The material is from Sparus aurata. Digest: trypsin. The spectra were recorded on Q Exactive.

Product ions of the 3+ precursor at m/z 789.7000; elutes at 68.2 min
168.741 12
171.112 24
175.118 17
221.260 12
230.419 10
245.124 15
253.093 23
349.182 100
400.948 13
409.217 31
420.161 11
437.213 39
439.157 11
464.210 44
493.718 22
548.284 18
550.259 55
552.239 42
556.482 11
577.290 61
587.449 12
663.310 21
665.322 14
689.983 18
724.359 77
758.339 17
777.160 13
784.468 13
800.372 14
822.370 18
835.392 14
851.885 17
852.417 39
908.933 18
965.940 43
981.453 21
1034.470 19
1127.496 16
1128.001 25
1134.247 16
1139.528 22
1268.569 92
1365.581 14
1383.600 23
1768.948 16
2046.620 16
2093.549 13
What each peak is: {"349.182": "y3", "1268.569": "y11", "724.359": "y6", "577.290": "y5", "550.259": "b9++", "464.210": "y4", "965.940": "y16++", "552.239": "b5", "437.213": "b4", "852.417": "y7", "409.217": "a4", "1128.001": "y19++ M+1", "171.112": "b2", "1383.600": "y12", "253.093": "HD internal", "1139.528": "y10", "981.453": "y8", "1034.470": "y17++", "822.370": "b14++", "689.983": "y17+++", "548.284": "DIYR internal", "175.118": "y1", "758.339": "b13++", "851.885": "y14++", "1127.496": "y19++", "245.124": "y2-NH3", "665.322": "b6", "835.392": "y7-NH3", "1365.581": "y12-H2O", "439.157": "GEHD internal"}
Proposed peptides: {"LGEHDIYRN[+0.9840]EGTEQFIDSSR": 0.99}
Chemical formula: C100H151N29O38
Calculated mass: 2366.0775 Da
Matched intensity: 80%
Cleavages seen: 16 of 19
Residues whose order the peaks leave open: Y7-R8, G11-T12